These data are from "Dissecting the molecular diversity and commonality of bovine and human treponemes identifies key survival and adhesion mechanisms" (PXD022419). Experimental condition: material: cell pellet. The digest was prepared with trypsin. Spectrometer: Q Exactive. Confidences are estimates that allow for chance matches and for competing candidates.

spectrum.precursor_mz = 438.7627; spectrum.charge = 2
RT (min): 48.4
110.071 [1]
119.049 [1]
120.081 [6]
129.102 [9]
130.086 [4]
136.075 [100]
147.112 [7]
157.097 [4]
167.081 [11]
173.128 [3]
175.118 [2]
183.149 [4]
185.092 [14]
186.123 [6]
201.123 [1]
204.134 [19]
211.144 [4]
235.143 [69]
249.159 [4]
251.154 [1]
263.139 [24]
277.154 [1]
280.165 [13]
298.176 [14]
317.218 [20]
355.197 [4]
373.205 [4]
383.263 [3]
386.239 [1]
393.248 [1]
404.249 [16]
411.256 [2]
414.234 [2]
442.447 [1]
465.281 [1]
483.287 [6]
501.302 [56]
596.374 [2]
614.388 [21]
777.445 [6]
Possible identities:
#1 VYLPSLGK | secure
Modifications: none
Matched intensity: 95%
Backbone bonds with an ion: 7 of 7
Order not fixed by the main ion series: none
Identified fragments:
mz,ion
136.075,Y immonium
235.143,a2
501.302,y5
263.139,b2
614.388,y6
317.218,y3
204.134,y2
404.249,y4
298.176,internal-LPS
185.092,internal-PS
280.165,internal-LPS-H2O
167.081,internal-PS-H2O
129.102,y1-H2O
147.112,y1
483.287,y5-H2O
186.123,y2-H2O
777.445,y7
211.144,internal-LP
249.159,internal-YL-CO
130.086,y1-NH3
157.097,internal-PS-CO
183.149,internal-LP-CO
355.197,internal-PSLG
173.128,internal-SL-CO
411.256,internal-LPSL
596.374,y6-H2O
277.154,internal-YL
386.239,y4-H2O
251.154,y5^2
201.123,internal-SL